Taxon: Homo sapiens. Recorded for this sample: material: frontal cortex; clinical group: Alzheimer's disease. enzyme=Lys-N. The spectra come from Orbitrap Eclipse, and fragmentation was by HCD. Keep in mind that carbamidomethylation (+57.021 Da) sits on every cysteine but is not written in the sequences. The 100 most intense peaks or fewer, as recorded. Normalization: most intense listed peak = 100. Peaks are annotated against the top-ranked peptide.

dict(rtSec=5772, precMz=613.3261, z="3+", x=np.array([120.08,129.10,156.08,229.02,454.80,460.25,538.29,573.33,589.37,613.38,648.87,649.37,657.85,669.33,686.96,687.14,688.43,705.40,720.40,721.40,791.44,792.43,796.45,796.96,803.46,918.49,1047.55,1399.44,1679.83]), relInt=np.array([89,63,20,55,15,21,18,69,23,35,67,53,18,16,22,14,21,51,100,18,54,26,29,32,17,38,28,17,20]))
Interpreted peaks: 460.25 (y4), 573.33 (y5), 720.40 (y6), 791.44 (y7), 589.37 (b5), 688.43 (b6), 803.46 (b7), 918.49 (b8), 1047.55 (b9), 120.08 (immonium F), 721.40 (y6 isotope)
Assignment: KLLSFVDDEAFIRDVA
How sure: very high
Could also be: none close
PTMs: none | Bond coverage: 8 of 15 | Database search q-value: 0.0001 | Measured neutral mass: 1836.956 Da | Residues the ladder does not order: K1-F5, R13-A16